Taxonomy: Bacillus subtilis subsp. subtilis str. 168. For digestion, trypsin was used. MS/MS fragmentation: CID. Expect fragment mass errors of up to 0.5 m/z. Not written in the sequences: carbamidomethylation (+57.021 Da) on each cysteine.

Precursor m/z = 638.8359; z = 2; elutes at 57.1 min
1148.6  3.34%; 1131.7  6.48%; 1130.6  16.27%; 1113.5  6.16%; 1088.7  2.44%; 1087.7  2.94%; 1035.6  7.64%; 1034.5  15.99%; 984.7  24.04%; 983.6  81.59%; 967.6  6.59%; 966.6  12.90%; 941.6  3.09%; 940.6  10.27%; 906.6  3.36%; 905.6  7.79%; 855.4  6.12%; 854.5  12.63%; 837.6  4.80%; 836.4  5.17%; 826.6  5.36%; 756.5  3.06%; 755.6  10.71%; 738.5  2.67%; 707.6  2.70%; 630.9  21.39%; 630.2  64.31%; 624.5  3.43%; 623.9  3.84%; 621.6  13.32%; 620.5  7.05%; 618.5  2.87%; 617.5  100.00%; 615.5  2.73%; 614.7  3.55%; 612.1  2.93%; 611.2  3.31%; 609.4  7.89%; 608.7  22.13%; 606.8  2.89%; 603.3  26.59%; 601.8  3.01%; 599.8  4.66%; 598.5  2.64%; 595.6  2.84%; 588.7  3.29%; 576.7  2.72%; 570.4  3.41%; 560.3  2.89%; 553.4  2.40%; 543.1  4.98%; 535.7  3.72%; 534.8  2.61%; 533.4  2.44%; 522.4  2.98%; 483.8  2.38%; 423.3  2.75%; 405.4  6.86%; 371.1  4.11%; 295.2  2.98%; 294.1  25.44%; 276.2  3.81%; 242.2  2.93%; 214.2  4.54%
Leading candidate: no confident match